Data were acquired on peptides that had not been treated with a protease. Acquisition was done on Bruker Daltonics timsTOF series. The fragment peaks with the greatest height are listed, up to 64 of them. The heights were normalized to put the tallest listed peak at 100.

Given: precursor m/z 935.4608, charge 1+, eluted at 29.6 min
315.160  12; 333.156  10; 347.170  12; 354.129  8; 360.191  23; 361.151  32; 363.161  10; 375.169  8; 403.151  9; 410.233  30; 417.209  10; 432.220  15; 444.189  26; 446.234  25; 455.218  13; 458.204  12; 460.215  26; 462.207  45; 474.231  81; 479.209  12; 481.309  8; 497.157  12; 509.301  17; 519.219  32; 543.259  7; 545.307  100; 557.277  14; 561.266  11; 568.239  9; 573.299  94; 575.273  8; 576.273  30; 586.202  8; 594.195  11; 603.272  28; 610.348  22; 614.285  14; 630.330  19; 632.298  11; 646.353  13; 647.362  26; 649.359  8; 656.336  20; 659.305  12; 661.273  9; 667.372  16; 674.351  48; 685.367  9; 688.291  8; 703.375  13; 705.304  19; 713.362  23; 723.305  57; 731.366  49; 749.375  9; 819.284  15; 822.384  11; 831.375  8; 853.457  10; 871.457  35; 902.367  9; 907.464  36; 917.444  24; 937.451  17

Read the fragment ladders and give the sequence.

Neutral precursor mass: 934.454 Da, from m/z 935.4608 at charge 1+.

From a start of water plus a proton (19.018), the y ions read from the C-terminal end:
y(n) 363.161: +344.143 = a stretch of undetermined residues
y(n) 576.273: +213.112 = a gap, perhaps G + R, or N + V
y(n) 723.305: +147.032 = M(+15.99)
y(n) 822.384: +99.079 = V
MH+ - last y ion: 113.08 = L/I

b ions, from the N-terminus, starting at a proton (1.007):
b(n) 360.191: +359.184 = a stretch of undetermined residues
b(n) 417.209: +57.018 = G
b(n) 474.231: +57.022 = G
b(n) 573.299: +99.068 = V
b(n) 674.351: +101.052 = T
b(n) 731.366: +57.015 = G
Remainder from the last b ion to MH+ minus water: 186.08 = W

With a calculated mass of 934.458 Da, IVM(ox)GGVTGW is the matched peptide. Note that the steps do not separate L from I.

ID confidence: almost certain
Fragment assignments: {"y3": 363.16, "y6": 576.27, "y7": 723.31, "y8": 822.38, "b3": 360.19, "b4": 417.21, "b5": 474.23, "b6": 573.30, "b7": 674.35, "b8": 731.37, "y7-CH4SO": 659.31, "y7-H2O": 705.30, "b5-CH4SO": 410.23, "b6-CH4SO": 509.30, "b7-CH4SO": 610.35, "b7-H2O": 656.34, "b8-CH4SO": 667.37, "b8-H2O": 713.36, "a5": 446.23, "a6": 545.31, "a7": 646.35, "a8": 703.38, "precursor-CH4SO": 871.46, "precursor-H2O": 917.44, "internal GGVT": 315.16, "internal VM(ox)GG": 361.15}